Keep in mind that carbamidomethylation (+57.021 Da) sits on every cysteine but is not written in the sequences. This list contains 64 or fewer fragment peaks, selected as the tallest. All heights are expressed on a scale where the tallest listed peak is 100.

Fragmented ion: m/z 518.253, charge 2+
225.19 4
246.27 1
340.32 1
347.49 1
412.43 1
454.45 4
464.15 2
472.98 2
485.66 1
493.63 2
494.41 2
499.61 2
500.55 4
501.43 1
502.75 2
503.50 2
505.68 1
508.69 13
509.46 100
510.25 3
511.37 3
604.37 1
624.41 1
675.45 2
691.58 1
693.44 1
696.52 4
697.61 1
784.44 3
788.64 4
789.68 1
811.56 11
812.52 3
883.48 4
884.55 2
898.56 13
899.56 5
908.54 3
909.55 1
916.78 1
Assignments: 696.52 (y(6)), 811.56 (y(7) +D), 898.56 (y(8) +S), 225.19 (b(2) +HS), 511.37 (b(5) +DGN), 624.41 (b(6) +L), 784.44 (b(7) +C), 883.48 (b(8) +V), 494.41 (b(5)-NH3), 509.46 (precursor-H2O++), 697.61 (y(6) 13C), 812.52 (y(7) 13C), 884.55 (b(8) 13C), 899.56 (y(8) 13C)
Call: HSDGNLCVK[Label:13C(6)]
Reliability: very high, 99%
Molecular formula: C35[13C]6H68N14O15S | Bonds covered: 7 of 8 | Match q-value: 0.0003 | Organism: Homo sapiens | Precursor neutral mass: 1034.491 Da

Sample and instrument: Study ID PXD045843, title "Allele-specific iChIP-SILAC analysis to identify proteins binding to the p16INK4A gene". The sample originates from Homo sapiens. SILAC heavy/light cells mixed, anti-FLAG iChIP, short SDS-PAGE cut into 6 gel pieces, in-gel trypsin digestion; nano-LC C18 reversed phase on LTQ Orbitrap Velos. Digestion protease: trypsin. Data were collected with CID fragmentation on LTQ Orbitrap Velos. Expect fragment mass errors of up to 0.5 m/z.